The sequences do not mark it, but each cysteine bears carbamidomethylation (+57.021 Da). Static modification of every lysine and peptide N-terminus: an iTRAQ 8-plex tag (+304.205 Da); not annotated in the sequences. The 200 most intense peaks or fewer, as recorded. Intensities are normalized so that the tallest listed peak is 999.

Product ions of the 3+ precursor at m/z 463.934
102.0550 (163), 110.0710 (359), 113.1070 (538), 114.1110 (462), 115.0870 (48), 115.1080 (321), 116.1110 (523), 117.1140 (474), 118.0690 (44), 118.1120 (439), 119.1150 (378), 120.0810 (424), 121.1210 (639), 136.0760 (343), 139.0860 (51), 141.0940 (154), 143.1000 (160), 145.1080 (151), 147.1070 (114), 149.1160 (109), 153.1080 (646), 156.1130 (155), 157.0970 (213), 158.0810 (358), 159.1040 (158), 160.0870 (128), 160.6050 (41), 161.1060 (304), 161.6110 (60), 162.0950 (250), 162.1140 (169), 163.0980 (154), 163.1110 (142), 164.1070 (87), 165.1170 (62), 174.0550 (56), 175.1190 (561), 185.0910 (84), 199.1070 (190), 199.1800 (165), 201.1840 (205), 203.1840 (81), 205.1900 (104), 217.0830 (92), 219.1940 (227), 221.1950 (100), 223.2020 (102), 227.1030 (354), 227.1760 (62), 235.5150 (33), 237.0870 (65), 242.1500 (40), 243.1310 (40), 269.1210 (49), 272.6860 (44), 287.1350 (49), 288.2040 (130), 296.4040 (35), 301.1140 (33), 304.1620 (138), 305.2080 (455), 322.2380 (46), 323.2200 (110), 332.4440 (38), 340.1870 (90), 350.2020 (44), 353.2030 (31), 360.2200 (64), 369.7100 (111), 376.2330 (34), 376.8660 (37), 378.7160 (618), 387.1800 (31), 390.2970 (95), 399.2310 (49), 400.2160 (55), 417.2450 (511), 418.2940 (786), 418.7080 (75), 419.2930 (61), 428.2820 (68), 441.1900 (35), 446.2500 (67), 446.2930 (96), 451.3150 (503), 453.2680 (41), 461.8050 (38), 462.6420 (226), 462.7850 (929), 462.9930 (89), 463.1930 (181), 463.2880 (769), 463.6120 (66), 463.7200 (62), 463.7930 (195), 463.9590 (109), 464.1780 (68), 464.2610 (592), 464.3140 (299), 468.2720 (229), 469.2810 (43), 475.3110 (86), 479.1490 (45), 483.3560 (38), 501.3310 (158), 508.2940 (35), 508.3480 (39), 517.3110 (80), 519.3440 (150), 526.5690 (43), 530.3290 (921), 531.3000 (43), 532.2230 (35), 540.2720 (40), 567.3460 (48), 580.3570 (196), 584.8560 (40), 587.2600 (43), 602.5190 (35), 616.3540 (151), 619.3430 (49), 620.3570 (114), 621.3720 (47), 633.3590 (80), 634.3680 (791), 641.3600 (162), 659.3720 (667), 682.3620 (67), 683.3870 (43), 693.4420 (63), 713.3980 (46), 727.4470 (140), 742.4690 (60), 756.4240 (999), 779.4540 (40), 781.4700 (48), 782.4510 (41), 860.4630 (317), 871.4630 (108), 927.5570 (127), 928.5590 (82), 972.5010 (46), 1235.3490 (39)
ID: ITDPEILER
Posterior probability: 99%
Calculated monoisotopic mass: 1388.7818 Da
Intensity explained: 47%
From protein: 5-oxoprolinase (PTTT1_LOCUS31126, A0A8J9SC64)
Residues: 1144-1152
Neutral mass: 1388.780 Da
Marked peaks: 102.0550 = E immonium | 113.1070 = reporter | 114.1110 = reporter | 115.1080 = reporter | 116.1110 = reporter | 117.1140 = reporter | 118.1120 = reporter | 119.1150 = reporter | 121.1210 = reporter | 175.1190 = y(1) | 199.1070 = PE-28 internal | 199.1800 = IL-28 internal | 217.0830 = TD internal | 227.1030 = PE internal | 227.1760 = IL internal | 287.1350 = y(2)-17 | 304.1620 = y(2) | 340.1870 = PEI internal | 369.7100 = y(6)-18^2 | 378.7160 = y(6)^2 | 390.2970 = a(1) | 399.2310 = y(3)-18 | 400.2160 = y(3)-17 | 417.2450 = y(3) | 418.2940 = b(1) | 453.2680 = PEIL internal | 501.3310 = b(2)-18 | 519.3440 = b(2) | 530.3290 = y(4) | 616.3540 = b(3)-18 | 634.3680 = b(3) | 641.3600 = y(5)-18 | 659.3720 = y(5) | 756.4240 = y(6) | 860.4630 = b(5) | 972.5010 = y(8)

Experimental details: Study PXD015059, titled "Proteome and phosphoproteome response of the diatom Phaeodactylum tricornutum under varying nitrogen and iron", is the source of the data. The sample under study is from Phaeodactylum tricornutum. Trypsin digestion, iTRAQ 8-plex labelling, fractionation, IMAC phosphopeptide enrichment for phospho runs, LC-MS/MS on LTQ Orbitrap Velos or Velos Pro. Recorded for this sample: material: cells. The protein sample was treated with trypsin for digestion. Instrument = LTQ Orbitrap Velos.